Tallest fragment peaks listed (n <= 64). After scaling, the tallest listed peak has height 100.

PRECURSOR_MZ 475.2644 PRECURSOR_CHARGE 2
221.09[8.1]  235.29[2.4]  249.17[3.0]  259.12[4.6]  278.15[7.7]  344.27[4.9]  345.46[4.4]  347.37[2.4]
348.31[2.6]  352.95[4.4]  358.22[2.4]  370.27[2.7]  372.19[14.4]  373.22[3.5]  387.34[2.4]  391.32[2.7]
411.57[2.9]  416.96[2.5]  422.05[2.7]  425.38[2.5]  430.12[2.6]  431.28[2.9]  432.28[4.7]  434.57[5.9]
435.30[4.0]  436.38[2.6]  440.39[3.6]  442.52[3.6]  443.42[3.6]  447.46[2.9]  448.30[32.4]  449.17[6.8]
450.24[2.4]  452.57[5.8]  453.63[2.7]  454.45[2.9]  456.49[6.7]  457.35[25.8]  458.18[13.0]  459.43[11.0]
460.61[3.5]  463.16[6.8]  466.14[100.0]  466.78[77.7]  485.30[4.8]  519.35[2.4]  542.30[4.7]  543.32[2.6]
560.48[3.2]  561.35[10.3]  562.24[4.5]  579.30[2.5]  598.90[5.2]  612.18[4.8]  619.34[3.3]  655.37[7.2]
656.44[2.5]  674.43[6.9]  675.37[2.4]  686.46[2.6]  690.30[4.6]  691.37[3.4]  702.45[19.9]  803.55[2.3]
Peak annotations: {"278.15": "y2", "391.32": "y3", "448.30": "y4", "561.35": "y5", "674.43": "y6", "259.12": "b2-NH3", "372.19": "b3-NH3", "485.30": "b4-NH3", "542.30": "b5-NH3", "655.37": "b6-NH3", "466.14": "parent-H2O^2+", "449.17": "y4 M+1", "562.24": "y5 M+1", "675.37": "y6 M+1"}
Possible sequences:
- QM[Oxidation]IIGIMK, probability 99%
Modified residues: oxidation on M2
Molecular formula: C41H76N10O11S2
Calculated mass: 948.5136 Da
Explained intensity: 40%
Precursor neutral mass: 948.514 Da
Order not shown by the fragments: Q1-M2, M7-K8

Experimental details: In terms of species, the sample is from Clostridioides difficile 050-P50-2011. Sample details: material: cells (cytoplasmic proteome); genotype: wild type; treatment: high iron; dose: 15 µM iron; time: exponential growth phase; medium: Clostridium difficile minimal medium (CDMM). Digestion enzyme: trypsin. Peptides were fragmented with CID and the spectra were recorded on LTQ Orbitrap Elite. Fragment m/z values are accurate only to about 0.5.